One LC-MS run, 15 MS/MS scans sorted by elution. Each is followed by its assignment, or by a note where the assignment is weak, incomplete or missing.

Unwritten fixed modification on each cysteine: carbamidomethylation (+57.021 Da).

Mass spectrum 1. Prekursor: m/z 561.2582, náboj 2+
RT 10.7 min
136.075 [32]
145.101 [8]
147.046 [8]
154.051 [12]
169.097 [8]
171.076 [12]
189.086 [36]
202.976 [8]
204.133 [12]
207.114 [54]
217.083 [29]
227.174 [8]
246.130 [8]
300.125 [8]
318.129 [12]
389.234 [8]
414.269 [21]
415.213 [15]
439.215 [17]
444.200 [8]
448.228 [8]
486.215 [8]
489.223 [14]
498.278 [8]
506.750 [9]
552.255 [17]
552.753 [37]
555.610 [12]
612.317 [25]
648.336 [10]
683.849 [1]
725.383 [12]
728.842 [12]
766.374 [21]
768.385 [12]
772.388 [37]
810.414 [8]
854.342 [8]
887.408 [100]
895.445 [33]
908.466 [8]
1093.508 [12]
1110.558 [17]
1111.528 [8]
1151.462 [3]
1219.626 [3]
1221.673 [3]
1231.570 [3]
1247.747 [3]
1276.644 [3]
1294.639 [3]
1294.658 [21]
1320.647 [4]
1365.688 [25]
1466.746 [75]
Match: AYDGADDPIGK - 90%
Elemental formula: C48H72N12O19
Monoisotopic mass: 1120.5037 Da
Matched intensity: 26%
Observed mass: 1120.502 Da
Labelled peaks: 204.13: y2; 414.27: y4; 887.41: y9; 207.11: a2; 552.26: p-H2O 2+; 136.08: Y immonium

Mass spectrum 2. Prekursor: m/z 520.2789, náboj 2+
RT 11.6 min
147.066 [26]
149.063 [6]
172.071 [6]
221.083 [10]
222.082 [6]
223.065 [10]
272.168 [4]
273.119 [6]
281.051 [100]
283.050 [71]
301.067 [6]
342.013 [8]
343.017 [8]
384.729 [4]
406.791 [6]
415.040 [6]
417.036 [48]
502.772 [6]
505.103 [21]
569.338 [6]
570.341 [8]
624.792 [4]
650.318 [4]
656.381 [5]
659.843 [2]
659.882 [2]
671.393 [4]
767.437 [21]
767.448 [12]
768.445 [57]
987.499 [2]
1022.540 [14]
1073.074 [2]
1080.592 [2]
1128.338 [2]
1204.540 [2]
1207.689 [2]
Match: NGTPTPSIPR - 90%
Elemental formula: C44H74N14O15
Monoisotopic mass: 1038.5458 Da
Matched intensity: 8%
Observed mass: 1038.543 Da
Labelled peaks: 272.17: y2; 569.34: y5; 767.44: y7; 172.07: b2; 273.12: b3

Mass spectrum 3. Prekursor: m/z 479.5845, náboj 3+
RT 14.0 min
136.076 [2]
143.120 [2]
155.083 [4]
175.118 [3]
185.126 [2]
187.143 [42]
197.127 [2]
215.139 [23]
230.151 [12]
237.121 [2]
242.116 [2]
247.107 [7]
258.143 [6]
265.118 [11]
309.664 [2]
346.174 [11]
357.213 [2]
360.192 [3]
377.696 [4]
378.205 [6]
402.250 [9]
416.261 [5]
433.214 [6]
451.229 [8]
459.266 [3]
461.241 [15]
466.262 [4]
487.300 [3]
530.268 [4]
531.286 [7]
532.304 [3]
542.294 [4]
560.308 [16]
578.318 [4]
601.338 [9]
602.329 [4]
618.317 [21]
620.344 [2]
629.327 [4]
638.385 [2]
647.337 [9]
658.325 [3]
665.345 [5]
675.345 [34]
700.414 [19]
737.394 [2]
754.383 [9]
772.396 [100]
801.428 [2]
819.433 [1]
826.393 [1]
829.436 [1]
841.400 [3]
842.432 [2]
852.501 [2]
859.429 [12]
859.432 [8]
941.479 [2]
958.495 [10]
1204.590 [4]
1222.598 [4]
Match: TIYTVSPGSEQVR - 99%
Elemental formula: C62H101N17O22
Monoisotopic mass: 1435.7307 Da
Matched intensity: 75%
Observed mass: 1435.732 Da
Labelled peaks: 175.12: y1; 402.25: y3; 531.29: y4; 618.32: y5; 309.66: y5 2+; 675.35: y6; 772.40: y7; 859.43: y8; 958.50: y9; 530.27: y10 2+; 1222.60: y11; 215.14: b2; 378.21: b3; 578.32: b5; 665.35: b6; 819.43: b8; 658.33: y6-NH3; 754.38: y7-H2O; 377.70: y7-H2O 2+; 841.40: y8-H2O; 941.48: y9-NH3; 1204.59: y11-H2O; 197.13: b2-H2O; 360.19: b3-H2O; 461.24: b4-H2O; 560.31: b5-H2O; 647.34: b6-H2O; 801.43: b8-H2O; 187.14: a2; 155.08: int. PG; 237.12: int. YT-CO; 247.11: int. YT-H2O; 265.12: int. YT; 136.08: Y immonium

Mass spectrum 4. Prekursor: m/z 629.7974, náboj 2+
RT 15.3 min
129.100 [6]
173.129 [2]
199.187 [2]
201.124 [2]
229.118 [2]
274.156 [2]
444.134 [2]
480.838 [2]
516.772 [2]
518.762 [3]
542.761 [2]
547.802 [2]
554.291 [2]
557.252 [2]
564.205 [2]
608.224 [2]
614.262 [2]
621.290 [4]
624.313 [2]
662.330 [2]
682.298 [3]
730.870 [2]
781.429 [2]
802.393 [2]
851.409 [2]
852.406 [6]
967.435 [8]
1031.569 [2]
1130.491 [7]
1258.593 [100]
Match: KYDGIAECFR - 90%
Elemental formula: C55H83N15O17S
Monoisotopic mass: 1257.5812 Da
Matched intensity: 73%
Observed mass: 1257.580 Da
Labelled peaks: 682.30: y5; 852.41: y7; 967.44: y8; 1130.49: y9; 274.16: b2-H2O; 621.29: p-NH3 2+; 1258.59: p

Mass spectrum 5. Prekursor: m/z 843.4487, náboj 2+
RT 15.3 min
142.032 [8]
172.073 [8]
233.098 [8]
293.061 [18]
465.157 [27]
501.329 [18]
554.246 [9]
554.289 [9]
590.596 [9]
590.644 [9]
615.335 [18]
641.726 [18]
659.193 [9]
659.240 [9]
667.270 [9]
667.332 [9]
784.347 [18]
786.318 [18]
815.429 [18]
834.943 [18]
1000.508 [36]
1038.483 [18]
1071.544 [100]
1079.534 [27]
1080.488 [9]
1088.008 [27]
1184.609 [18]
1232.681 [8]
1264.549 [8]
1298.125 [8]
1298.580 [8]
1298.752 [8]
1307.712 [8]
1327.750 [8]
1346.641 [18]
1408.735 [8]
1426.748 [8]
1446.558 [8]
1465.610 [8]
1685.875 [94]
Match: MKEIIANAGGAELSGPK - 90%
Elemental formula: C72H124N20O24S
Monoisotopic mass: 1684.8818 Da
Matched intensity: 29%
Observed mass: 1684.883 Da
Labelled peaks: 815.43: y9; 1000.51: y11; 1071.54: y12; 1184.61: y13; 1426.75: y15; 1408.74: y15-H2O; 834.94: p-NH3 2+

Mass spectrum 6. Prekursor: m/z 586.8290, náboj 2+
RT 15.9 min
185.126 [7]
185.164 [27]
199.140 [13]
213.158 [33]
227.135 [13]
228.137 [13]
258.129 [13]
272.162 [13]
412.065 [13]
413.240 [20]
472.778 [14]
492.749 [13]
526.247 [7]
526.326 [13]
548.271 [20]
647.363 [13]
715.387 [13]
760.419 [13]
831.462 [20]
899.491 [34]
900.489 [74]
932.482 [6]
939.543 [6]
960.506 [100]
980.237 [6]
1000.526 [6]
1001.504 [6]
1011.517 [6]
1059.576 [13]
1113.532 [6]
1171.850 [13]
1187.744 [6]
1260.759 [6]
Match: IVEALVDQASK - 99%
Elemental formula: C51H89N13O18
Monoisotopic mass: 1171.6449 Da
Matched intensity: 45%
Observed mass: 1171.643 Da
Labelled peaks: 548.27: y5; 760.42: y7; 831.46: y8; 960.51: y9; 1059.58: y10; 213.16: b2; 413.24: b4; 526.33: b5; 185.16: a2

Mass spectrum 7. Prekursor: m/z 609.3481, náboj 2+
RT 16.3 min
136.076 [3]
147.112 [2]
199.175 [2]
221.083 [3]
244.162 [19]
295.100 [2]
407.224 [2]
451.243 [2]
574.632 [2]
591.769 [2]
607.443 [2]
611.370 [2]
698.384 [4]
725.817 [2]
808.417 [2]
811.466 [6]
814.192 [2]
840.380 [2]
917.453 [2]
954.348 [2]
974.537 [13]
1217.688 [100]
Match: RILGEELYPK - 90%
Elemental formula: C56H92N14O16
Monoisotopic mass: 1216.6816 Da
Matched intensity: 84%
Observed mass: 1216.682 Da
Labelled peaks: 147.11: y1; 244.16: y2; 407.22: y3; 698.38: b6; 811.47: b7; 974.54: b8; 1217.69: p; 136.08: Y immonium

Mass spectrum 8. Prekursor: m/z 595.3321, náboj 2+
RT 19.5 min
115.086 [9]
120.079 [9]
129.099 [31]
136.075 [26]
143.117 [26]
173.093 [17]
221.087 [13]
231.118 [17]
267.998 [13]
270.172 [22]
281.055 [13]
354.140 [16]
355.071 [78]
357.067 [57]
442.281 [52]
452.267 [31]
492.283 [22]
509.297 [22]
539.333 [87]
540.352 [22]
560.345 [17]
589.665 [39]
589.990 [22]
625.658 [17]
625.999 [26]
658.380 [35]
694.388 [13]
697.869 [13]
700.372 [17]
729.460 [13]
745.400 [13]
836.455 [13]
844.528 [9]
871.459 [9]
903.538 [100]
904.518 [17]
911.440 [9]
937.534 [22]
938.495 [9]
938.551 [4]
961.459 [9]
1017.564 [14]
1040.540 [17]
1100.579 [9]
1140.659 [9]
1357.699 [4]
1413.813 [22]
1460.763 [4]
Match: TANPVFQITAK - 90%
Elemental formula: C54H88N14O16
Monoisotopic mass: 1188.6503 Da
Matched intensity: 20%
Observed mass: 1188.650 Da
Labelled peaks: 560.35: y5; 903.54: y8; 452.27: y8 2+; 1017.56: y9; 509.30: y9 2+; 173.09: b2; 871.46: b8; 120.08: F immonium

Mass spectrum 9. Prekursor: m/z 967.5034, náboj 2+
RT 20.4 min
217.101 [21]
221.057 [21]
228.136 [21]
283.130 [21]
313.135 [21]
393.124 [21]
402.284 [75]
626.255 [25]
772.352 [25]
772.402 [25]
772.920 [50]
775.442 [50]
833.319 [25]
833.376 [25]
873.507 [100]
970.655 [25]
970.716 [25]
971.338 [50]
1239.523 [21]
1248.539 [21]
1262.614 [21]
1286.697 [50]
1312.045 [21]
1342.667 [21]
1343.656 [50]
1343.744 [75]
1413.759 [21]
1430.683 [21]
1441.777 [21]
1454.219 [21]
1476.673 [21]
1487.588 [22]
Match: FSELNGNADIVTVGDKVR - 90%
Elemental formula: C83H136N24O29
Monoisotopic mass: 1932.9905 Da
Matched intensity: 42%
Observed mass: 1932.992 Da
Labelled peaks: 402.28: y3; 873.51: y8; 1286.70: y12; 1343.74: y13; 833.38: b8; 217.10: b2-H2O; 1342.67: b13-H2O; 1343.66: b13-NH3; 228.14: int. LN

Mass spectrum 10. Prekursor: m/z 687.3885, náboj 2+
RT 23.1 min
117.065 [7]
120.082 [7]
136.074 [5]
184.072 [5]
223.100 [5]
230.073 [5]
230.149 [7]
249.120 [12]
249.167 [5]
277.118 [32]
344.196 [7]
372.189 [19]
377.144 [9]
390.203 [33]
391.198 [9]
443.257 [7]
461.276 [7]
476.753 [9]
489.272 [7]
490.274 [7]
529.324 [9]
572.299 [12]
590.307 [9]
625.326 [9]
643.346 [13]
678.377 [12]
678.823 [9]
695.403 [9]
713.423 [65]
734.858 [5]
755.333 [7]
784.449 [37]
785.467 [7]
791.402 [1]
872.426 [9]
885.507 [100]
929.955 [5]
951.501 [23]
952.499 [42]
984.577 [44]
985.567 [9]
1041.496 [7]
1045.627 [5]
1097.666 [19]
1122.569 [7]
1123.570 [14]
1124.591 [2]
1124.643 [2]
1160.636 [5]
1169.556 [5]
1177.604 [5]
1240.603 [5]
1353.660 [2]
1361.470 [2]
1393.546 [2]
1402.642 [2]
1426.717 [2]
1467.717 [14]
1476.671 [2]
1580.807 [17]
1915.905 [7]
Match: EFLVTAPSPIATK - 99%
Elemental formula: C64H104N14O19
Monoisotopic mass: 1372.7602 Da
Matched intensity: 58%
Observed mass: 1372.762 Da
Labelled peaks: 713.42: y7; 784.45: y8; 885.51: y9; 443.26: y9 2+; 984.58: y10; 1097.67: y11; 277.12: b2; 390.20: b3; 489.27: b4; 230.15: y2-H2O; 695.40: y7-H2O; 372.19: b3-H2O; 572.30: b5-H2O; 643.35: b6-H2O; 249.12: a2; 461.28: a4; 678.38: p-H2O 2+; 120.08: F immonium
Further peaks fit a co-eluting peptide: GSGDYLNLAQCAQEIQHR/3 at m/z 687.33, with 1041.50: y8; 1169.56: y9; 1467.72: y12; 1580.81: y13; 1915.91: y16

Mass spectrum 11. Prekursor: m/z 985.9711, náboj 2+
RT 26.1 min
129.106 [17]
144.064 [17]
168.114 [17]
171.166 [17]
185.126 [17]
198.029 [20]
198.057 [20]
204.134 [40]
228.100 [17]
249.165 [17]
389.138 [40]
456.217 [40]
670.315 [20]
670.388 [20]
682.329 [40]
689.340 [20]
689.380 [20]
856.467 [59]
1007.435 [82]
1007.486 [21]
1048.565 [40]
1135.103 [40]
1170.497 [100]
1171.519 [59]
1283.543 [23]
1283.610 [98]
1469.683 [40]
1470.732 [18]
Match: AESITSVLYPNDNFESGK - 90%
Elemental formula: C86H131N21O32
Monoisotopic mass: 1969.9269 Da
Matched intensity: 27%
Observed mass: 1969.928 Da
Labelled peaks: 204.13: y2; 1007.44: y9; 1170.50: y10; 1469.68: y13

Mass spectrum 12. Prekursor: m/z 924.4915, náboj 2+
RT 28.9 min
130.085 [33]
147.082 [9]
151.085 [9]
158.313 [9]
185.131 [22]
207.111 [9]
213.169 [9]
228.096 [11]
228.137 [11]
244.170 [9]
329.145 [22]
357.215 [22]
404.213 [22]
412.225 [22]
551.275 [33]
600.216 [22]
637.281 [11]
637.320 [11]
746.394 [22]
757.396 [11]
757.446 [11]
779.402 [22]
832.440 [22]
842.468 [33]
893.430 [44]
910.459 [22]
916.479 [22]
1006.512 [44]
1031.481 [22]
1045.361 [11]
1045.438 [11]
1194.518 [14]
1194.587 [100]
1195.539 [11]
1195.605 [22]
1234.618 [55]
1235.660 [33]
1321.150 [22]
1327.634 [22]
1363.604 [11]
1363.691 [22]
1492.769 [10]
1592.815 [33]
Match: ALATKEEVLNDIFDAAK - 99%
Elemental formula: C82H134N20O28
Monoisotopic mass: 1846.9676 Da
Matched intensity: 46%
Observed mass: 1846.968 Da
Labelled peaks: 404.21: y4; 551.28: y5; 779.40: y7; 893.43: y8; 1006.51: y9; 1234.62: y11; 1363.69: y12; 746.39: y13 2+; 1592.82: y14; 832.44: y15 2+; 185.13: b2; 357.22: b4; 842.47: b8; 130.09: y1-NH3; 228.14: int. LN

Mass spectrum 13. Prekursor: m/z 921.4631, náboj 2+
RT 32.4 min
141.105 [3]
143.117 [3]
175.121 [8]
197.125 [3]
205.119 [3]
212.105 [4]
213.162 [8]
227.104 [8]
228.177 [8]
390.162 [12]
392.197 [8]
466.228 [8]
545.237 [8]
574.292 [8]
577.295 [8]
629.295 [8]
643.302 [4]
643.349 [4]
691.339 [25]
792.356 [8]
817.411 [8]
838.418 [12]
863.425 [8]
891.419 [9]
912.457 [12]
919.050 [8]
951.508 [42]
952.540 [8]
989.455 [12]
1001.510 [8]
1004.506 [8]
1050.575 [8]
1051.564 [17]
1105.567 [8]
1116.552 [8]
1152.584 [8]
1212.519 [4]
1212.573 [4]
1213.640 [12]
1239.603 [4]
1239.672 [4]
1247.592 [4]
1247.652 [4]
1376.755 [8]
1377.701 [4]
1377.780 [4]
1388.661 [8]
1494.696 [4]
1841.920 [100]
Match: (pyro)-QKPEYYVLFNPAFSR - 99%
Elemental formula: C89H124N20O23
Monoisotopic mass: 1840.9148 Da
Matched intensity: 56%
Observed mass: 1840.912 Da
Labelled peaks: 175.12: y1; 691.34: y6; 838.42: y7; 951.51: y8; 1050.58: y9; 1213.64: y10; 466.23: b4; 629.30: b5; 792.36: b6; 891.42: b7; 1004.51: b8; 392.20: y3-NH3; 1247.59: b10-H2O; 863.43: a7; 912.46: p-H2O 2+; 1841.92: p

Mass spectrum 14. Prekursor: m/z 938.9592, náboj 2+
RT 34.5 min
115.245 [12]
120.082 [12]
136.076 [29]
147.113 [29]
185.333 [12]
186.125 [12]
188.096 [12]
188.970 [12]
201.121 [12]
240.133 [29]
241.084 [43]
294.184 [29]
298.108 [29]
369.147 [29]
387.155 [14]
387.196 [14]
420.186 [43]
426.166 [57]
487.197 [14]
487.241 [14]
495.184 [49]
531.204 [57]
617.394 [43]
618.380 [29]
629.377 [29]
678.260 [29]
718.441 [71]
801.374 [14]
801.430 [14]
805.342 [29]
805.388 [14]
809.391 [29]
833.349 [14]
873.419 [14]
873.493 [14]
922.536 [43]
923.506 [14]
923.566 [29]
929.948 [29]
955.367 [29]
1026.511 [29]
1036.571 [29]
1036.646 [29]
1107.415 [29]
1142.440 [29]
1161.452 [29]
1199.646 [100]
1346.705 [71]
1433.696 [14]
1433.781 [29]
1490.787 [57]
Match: EEGAGSFYNGFTPILFK - 99%
Elemental formula: C89H125N19O26
Monoisotopic mass: 1875.9043 Da
Matched intensity: 60%
Observed mass: 1875.904 Da
Labelled peaks: 147.11: y1; 294.18: y2; 617.39: y5; 718.44: y6; 922.54: y8; 1036.57: y9; 1199.65: y10; 1346.71: y11; 1490.79: y13; 387.16: b4; 531.20: b6; 678.26: b7; 955.37: b9; 241.08: b2-H2O; 298.11: b3-H2O; 369.15: b4-H2O; 426.17: b5-H2O; 1142.44: b11-NH3; 929.95: p-H2O 2+; 420.19: int. NGFT; 120.08: F immonium; 136.08: Y immonium

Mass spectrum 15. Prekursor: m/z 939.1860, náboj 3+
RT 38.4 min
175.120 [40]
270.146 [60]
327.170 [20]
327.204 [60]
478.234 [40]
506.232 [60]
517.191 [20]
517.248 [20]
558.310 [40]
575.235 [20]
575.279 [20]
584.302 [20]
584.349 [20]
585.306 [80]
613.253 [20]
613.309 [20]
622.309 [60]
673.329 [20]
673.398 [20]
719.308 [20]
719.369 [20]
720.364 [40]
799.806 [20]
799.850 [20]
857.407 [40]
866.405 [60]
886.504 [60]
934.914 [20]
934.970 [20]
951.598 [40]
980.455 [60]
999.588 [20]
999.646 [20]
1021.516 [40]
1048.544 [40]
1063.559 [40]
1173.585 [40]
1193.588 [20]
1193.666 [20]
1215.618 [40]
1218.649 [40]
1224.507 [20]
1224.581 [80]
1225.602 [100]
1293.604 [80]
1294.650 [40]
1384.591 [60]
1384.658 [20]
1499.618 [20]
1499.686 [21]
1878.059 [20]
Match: VITLKQPIGVVGLLCPFNFPSAMGTR - 60%
Observed mass: 2814.536 Da
Labelled peaks: 175.12: y1; 622.31: y6; 866.41: y8; 980.46: y9; 1224.58: y11; 1384.59: y12; 517.25: y5-H2O

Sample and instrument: Sample conditions: organism: Schwanniomyces etchellsii; strain: CECT 11406; material: yeast cells. The enzyme used for digestion was trypsin. Which instrument? TripleTOF 6600+.